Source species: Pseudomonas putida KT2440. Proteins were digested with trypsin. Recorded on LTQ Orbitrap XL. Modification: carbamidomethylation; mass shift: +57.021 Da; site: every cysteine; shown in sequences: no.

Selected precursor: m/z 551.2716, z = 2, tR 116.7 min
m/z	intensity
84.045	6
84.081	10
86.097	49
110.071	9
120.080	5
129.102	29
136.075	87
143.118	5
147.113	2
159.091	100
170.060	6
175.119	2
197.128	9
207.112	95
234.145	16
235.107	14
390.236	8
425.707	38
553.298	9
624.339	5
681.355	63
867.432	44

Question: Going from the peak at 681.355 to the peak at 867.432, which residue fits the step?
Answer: The gap amounts to 186.077; the matching residue is tryptophan (W) at residue mass 186.079.

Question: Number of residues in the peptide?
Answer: 10 residues in total.

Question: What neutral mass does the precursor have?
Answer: 1100.529 Da, calculated as (m/z − 1.00728) × 2.

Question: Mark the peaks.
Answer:
84.081	Imm-K-NH3
129.102	y1-H2O
136.075	Imm-Y
147.113	y1
159.091	Imm-W
207.112	a2
234.145	y2
235.107	b2
390.236	y4
425.707	y8-NH3^2+
553.298	y5
624.339	y6
681.355	y7
867.432	y8

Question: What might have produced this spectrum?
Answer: AYWGAYGVSK
Confidence in the match: firm, 99%

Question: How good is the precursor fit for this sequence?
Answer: By calculation the m/z is 551.2718, which means an error of -0.4 ppm.